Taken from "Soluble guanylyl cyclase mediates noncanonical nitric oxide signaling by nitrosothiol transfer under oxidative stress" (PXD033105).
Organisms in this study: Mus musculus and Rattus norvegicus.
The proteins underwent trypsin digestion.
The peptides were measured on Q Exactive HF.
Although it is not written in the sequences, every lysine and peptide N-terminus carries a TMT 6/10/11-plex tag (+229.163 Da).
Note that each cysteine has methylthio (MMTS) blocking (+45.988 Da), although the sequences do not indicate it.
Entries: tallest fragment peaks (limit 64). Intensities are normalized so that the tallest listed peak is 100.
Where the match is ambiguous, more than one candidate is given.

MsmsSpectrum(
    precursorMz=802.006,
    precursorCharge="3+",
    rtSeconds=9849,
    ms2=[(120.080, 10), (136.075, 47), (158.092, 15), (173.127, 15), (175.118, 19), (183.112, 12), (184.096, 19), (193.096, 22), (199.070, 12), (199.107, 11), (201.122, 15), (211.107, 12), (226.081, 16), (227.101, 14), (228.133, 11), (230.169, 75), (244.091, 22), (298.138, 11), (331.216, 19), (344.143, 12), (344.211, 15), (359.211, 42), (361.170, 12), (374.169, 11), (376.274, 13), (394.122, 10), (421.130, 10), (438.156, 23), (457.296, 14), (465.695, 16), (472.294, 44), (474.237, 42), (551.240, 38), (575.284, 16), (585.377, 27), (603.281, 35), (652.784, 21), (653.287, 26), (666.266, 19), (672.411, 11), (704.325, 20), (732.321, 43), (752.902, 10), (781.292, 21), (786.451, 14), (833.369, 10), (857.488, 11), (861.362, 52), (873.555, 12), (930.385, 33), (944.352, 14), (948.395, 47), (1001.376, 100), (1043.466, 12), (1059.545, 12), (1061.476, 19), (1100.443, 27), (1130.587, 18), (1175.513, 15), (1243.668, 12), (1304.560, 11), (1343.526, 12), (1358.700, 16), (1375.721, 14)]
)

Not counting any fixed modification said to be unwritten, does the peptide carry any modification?
Negative.

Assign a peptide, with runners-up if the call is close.
EDEEESLNEVGYDDIGGCR
P(correct): 0.99
Close rivals: none close

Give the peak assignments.
  175.118 y1 +R
  438.156 y4 +GGC
  551.240 y5 +I
  666.266 y6 +D
  781.292 y7 +D
  944.352 y8 +Y
  1001.376 y9 +G
  1100.443 y10 +V
  1343.526 y12 +NE
  359.211 b1 +E
  474.237 b2 +D
  603.281 b3 +E
  732.321 b4 +E
  861.362 b5 +E
  948.395 b6 +S
  1061.476 b7 +L
  1175.513 b8 +N
  1304.560 b9 +E
  158.092 y1-NH3
  421.130 y4-NH3
  930.385 b6-H2O
  1043.466 b7-H2O
  331.216 a1
  575.284 a3
  704.325 a4
  833.369 a5
  173.127 internal-SL-CO
  183.112 internal-SL-H2O
  201.122 internal-SL
  226.081 internal-NE-H2O
  228.133 internal-LN
  244.091 internal-NE
  344.143 internal-DDI
  394.122 internal-YDD
  136.075 imm. Y
  230.169 tag ion

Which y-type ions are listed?
y1, y4, y5, y6, y7, y8, y9, y10 and y12.

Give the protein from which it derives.
Transitional endoplasmic reticulum ATPase (Vcp, Q01853, Mus musculus), residues 192 to 210 (not unique: other genes encoding it, 1).

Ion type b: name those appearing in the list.
b1, b2, b3, b4, b5, b6, b7, b8 and b9.

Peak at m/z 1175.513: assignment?
You are looking at b8 at m/z 1175.513, which corresponds to the first 8 residues (EDEEESLN), charge 1+.